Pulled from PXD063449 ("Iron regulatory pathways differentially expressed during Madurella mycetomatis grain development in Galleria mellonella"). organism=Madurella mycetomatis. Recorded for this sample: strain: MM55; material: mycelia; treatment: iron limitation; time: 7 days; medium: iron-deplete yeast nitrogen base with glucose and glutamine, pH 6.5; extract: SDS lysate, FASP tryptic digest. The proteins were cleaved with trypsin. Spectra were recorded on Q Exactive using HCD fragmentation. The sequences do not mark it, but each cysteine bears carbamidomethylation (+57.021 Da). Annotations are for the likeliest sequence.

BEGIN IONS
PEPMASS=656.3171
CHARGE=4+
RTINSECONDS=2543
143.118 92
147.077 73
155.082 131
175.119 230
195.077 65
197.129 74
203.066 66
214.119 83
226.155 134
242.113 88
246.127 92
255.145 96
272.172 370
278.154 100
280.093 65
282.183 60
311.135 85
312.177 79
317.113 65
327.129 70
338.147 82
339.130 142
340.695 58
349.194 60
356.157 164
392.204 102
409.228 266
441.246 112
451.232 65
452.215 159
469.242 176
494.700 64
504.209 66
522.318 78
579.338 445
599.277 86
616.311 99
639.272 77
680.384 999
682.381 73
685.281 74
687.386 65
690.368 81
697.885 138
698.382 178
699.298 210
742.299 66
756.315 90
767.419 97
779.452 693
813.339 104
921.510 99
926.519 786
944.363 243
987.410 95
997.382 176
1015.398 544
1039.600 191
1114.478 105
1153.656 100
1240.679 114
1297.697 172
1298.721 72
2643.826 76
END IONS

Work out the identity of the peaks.
y1 (175.119) | y2 (272.172) | y3 (409.228) | y4 (522.318) | y5 (579.338) | y6 (680.384) | y6²⁺ (340.695) | y7 (779.452) | y8 (926.519) | y9 (1039.600) | y10 (1153.656) | y11 (1240.679) | y12 (1297.697) | y13²⁺ (697.885) | b2 (203.066) | b4 (317.113) | b10 (944.363) | b11 (1015.398) | b12 (1114.478) | y2-NH3 (255.145) | y3-NH3 (392.204) | b7-H2O (639.272) | b11-H2O (997.382) | GP internal (155.082) | VN internal (214.119) | PK internal (226.155) | PGS internal (242.113) | DGGP internal (327.129) | NPGS internal (356.157) | PGSNL internal (469.242) | PGSNLF internal (616.311) | y13²⁺ 13C (698.382)

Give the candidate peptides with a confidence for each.
SDGGPKDDDGAVNPGSNLFVTGIHPR
Confidence: 0.99

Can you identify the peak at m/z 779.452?
m/z 779.452 = y7; the last 7 residues (VTGIHPR), charge 1+.